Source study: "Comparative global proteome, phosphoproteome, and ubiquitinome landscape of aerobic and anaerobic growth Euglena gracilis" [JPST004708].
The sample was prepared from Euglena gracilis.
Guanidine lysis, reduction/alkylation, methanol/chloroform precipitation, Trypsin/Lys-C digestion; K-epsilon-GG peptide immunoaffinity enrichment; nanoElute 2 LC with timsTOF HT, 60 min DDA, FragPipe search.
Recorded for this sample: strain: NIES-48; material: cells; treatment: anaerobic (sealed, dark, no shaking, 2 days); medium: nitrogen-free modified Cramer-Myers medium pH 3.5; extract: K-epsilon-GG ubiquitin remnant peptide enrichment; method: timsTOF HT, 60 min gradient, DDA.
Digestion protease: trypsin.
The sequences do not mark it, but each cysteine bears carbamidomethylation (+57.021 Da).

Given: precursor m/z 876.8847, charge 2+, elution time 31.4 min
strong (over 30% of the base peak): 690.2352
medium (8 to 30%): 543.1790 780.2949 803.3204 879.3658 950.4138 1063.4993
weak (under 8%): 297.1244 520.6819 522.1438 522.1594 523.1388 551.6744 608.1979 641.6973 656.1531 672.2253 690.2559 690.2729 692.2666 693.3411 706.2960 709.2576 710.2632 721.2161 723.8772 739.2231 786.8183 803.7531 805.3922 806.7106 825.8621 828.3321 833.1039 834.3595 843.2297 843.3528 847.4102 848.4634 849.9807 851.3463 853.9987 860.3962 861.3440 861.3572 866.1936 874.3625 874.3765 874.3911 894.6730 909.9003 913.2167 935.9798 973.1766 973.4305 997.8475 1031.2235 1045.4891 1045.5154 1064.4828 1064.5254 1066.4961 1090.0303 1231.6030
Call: GGASGYDTAVALPASGDDE
Posterior probability: 90%
Runners-up: none found
Mods: none; Monoisotopic mass: 1751.7486 Da; Error: +3.6 ppm; Explained intensity: 33%; Bond coverage: 7 of 18; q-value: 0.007; Protein match: Oxygen-evolving enhancer protein 1, chloroplastic (PSBO, P46483); Precursor neutral mass: 1751.755 Da; Cleavage: one end was not made by the enzyme; Residues whose order the peaks leave open: G1-D7, P13-A14, S15-E19
Identified fragments: y5 at 522.1594; y7 at 690.2559; y8 at 803.3204; y9 at 874.3765; y10 at 973.4305; b7 at 608.1979; b8 at 709.2576; b9 at 780.2949; b10 at 879.3658; b11 at 950.4138; b12 at 1063.4993; b14 at 1231.6030; y7-H2O at 672.2253; b10-H2O at 861.3572; b12-H2O at 1045.4891